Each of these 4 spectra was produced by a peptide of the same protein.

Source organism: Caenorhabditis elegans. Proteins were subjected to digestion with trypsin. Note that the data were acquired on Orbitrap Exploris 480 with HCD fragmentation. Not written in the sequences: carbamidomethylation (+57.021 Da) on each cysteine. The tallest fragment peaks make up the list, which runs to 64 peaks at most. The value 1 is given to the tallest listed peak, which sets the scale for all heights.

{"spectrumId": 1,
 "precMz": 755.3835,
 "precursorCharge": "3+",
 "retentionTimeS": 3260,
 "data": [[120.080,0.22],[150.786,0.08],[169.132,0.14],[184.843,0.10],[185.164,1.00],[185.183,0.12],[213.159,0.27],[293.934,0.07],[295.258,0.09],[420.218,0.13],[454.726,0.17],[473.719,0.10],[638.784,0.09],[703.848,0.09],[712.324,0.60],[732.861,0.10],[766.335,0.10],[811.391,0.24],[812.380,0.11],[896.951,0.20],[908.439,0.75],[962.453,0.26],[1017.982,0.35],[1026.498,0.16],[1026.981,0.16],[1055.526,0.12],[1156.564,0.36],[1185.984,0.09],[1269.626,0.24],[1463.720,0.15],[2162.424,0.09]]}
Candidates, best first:
- VIQMDTLGHLTFPVYETSGR (confidence 99%)
Fragment ions:
- 420.22: y4
- 712.32: y6 +YE
- 811.39: y7 +V
- 908.44: y8 +P
- 454.73: y8++
- 1055.53: y9 +F
- 1156.56: y10 +T
- 1269.63: y11 +L
- 703.85: y12++ +H
- 1463.72: y13 +G
- 896.95: y16++ +DTL
- 962.45: y17++ +M
- 1026.50: y18++ +Q
- 213.16: b2 +VI
- 1017.98: y18-NH3++
- 185.16: a2
- 120.08: immonium F

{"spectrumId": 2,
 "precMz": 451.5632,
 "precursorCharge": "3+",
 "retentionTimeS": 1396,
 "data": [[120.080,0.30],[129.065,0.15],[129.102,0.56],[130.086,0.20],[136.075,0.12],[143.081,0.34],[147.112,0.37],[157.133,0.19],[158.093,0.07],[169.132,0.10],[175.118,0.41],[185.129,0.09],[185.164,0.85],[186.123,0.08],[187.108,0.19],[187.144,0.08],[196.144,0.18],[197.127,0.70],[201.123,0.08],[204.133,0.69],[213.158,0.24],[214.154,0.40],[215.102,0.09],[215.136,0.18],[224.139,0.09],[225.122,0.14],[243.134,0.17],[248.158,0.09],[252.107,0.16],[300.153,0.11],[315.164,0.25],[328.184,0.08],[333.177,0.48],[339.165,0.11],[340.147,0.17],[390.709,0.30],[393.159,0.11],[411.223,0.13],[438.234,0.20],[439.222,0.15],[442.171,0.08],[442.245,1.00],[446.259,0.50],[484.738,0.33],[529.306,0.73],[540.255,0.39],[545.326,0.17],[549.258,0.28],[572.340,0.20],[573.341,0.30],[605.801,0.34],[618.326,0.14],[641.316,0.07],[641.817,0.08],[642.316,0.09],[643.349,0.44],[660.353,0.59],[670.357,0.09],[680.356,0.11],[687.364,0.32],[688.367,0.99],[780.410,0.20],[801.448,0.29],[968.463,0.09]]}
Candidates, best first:
- AALEGMHNPVASR (confidence 99%)
Fragment ions:
- 175.12: y1 +R
- 529.31: y5
- 643.35: y6 +N
- 780.41: y7 +H
- 390.71: y7++
- 968.46: y9 +GM
- 484.74: y9++
- 549.26: y10++ +E
- 605.80: y11++ +L
- 641.32: y12++ +A
- 143.08: b2 +AA
- 158.09: y1-NH3
- 540.26: y10-H2O++
- 300.15: internal LEG
- 641.82: y12++ iso1
- 642.32: y12++ iso2

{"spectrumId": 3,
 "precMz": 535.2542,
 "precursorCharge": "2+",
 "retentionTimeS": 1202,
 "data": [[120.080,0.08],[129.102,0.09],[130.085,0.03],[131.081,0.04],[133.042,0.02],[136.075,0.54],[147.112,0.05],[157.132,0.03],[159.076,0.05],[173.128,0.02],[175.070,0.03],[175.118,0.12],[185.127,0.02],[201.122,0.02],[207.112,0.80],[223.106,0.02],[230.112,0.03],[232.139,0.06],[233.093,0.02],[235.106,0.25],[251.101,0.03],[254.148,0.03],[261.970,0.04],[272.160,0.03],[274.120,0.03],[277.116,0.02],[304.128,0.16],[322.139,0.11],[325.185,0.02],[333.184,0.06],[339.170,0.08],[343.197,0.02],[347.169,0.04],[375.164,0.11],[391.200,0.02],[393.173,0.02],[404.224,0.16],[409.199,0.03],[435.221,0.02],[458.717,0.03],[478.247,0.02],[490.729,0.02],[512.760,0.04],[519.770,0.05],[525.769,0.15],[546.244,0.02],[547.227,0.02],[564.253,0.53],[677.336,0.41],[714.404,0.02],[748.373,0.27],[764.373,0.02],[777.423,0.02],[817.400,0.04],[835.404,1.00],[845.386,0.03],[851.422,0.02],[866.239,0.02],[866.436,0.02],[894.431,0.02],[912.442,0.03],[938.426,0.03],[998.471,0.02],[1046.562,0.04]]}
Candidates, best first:
- AYSALCATGR (confidence 90%)
Fragment ions:
- 175.12: y1 +R
- 232.14: y2 +G
- 333.18: y3 +T
- 404.22: y4 +A
- 564.25: y5 +C
- 677.34: y6 +L
- 339.17: y6++
- 748.37: y7 +A
- 835.40: y8 +S
- 998.47: y9 +Y
- 235.11: b2 +AY
- 322.14: b3 +S
- 393.17: b4 +A
- 546.24: y5-H2O
- 547.23: y5-NH3
- 274.12: y5-NH3++
- 817.40: y8-H2O
- 409.20: y8-H2O++
- 490.73: y9-H2O++
- 304.13: b3-H2O
- 375.16: b4-H2O
- 207.11: a2
- 131.08: internal SA-CO
- 157.13: internal AL-CO
- 159.08: internal SA
- 185.13: internal AL
- 223.11: internal YS-CO
- 230.11: internal ATG
- 233.09: internal YS-H2O
- 251.10: internal YS
- 254.15: internal SAL-H2O
- 272.16: internal SAL
- 435.22: internal YSAL
- 133.04: immonium C(cam)
- 136.08: immonium Y

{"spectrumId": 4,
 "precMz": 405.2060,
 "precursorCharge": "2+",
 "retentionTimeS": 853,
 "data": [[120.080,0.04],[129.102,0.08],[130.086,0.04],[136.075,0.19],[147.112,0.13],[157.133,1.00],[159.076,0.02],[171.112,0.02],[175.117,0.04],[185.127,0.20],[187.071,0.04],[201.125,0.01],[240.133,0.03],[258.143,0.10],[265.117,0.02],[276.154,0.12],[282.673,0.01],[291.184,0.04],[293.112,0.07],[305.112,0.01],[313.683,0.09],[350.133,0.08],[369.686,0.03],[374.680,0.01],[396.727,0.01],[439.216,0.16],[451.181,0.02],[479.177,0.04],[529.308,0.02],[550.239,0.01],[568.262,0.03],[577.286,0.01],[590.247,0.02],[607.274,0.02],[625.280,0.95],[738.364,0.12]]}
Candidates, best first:
- ALGEYEK (confidence 99%)
Fragment ions:
- 147.11: y1 +K
- 276.15: y2 +E
- 439.22: y3 +Y
- 568.26: y4 +E
- 625.28: y5 +G
- 738.36: y6 +L
- 369.69: y6++
- 185.13: b2 +AL
- 129.10: y1-H2O
- 130.09: y1-NH3
- 258.14: y2-H2O
- 607.27: y5-H2O
- 157.13: a2
- 159.08: internal GE-CO
- 171.11: internal LG
- 187.07: internal GE
- 265.12: internal EY-CO
- 293.11: internal EY
- 350.13: internal GEY
- 479.18: internal GEYE
- 136.08: immonium Y

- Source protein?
  N-terminal acetyltransferase B complex subunit NAA25 homolog (cra-1, Q21986).

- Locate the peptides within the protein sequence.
  ALGEYEK (418-424), AYSALCATGR (502-511), VIQMDTLGHLTFPVYETSGR (523-542), AALEGMHNPVASR (926-938).

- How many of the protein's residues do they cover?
  50 of 958 residues (5%).